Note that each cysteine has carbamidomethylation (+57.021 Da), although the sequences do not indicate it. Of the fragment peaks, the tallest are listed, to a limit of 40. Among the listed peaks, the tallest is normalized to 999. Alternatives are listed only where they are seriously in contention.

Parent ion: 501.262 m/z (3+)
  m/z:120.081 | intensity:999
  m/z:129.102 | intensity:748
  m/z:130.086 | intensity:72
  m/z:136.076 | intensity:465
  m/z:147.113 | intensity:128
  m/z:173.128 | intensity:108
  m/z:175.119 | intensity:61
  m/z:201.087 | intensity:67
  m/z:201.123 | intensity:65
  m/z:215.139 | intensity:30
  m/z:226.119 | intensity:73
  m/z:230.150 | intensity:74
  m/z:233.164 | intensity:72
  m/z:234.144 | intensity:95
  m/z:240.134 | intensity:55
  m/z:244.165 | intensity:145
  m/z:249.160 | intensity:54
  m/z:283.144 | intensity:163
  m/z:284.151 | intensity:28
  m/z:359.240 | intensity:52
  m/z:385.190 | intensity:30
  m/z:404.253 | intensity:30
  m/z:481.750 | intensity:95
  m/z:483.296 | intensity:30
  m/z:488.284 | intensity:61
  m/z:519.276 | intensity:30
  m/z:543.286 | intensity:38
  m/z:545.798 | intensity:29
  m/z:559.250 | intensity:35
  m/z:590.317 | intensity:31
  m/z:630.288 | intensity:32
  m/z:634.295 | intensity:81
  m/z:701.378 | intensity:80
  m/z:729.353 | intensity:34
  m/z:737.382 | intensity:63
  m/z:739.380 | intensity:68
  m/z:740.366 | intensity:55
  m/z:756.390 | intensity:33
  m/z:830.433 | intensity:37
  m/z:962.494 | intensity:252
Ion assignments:
147.113 → y1
234.144 → y2
404.253 → y4
519.276 → y5
590.317 → y6
737.382 → y7
962.494 → y9
481.750 → y9²⁺
545.798 → y10²⁺
129.102 → y1-H2O
130.086 → y1-NH3
283.144 → a2
226.119 → internal-PQ
230.150 → internal-TK
559.250 → internal-PQFAD
630.288 → internal-PQFADA
120.081 → immonium F
136.076 → immonium Y
ID: FYTKPQFADAVSK 0.99
Chemical formula: C71H104N16O20; Explained intensity: 73%; Backbone bonds with an ion: 8 of 12; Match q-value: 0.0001; Protein: Transcriptional regulator containing the HTH domain (Ferpe_1503, H9UDH9); Location: 79-91; Precursor neutral mass: 1500.764 Da

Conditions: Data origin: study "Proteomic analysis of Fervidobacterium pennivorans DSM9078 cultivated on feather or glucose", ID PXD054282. Sample source (organism): Fervidobacterium pennivorans DSM 9078. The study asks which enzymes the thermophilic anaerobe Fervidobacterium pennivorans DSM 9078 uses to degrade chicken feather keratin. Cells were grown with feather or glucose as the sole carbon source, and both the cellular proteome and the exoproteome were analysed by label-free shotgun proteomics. Sample conditions: strain: DSM 9078; genome: CP003260. The proteins underwent trypsin digestion. MS/MS acquired on Orbitrap Exploris 480.